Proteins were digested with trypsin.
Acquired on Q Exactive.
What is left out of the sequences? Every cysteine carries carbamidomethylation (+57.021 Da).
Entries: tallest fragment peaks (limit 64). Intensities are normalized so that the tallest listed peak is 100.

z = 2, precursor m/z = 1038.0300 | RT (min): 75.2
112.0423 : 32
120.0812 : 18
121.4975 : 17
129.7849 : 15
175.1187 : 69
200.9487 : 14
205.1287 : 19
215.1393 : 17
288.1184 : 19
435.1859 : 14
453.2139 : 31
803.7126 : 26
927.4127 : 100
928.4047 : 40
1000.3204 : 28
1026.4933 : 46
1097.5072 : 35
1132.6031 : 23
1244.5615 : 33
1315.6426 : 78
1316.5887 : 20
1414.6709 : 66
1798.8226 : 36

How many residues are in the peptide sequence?
18 residues.

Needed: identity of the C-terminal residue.
R (arginine).

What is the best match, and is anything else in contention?
LTGEFIVAFAVPVYDYDR (prob. 0.90)

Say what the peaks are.
* 120.0812 = Imm-F
* 175.1187 = y1
* 215.1393 = b2
* 288.1184 = TGE internal
* 435.1859 = TGEF internal
* 453.2139 = y3
* 927.4127 = y7
* 1026.4933 = y8
* 1097.5072 = y9
* 1315.6426 = y11

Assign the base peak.
Ion: y7. m/z: 927.4127. Corresponds to the last 7 residues (PVYDYDR), charge 1+.

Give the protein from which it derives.
Methyl-accepting chemotaxis protein (TPE_1979, S6A117, Treponema pedis), residues 147 to 164.

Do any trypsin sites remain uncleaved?
Count: 0.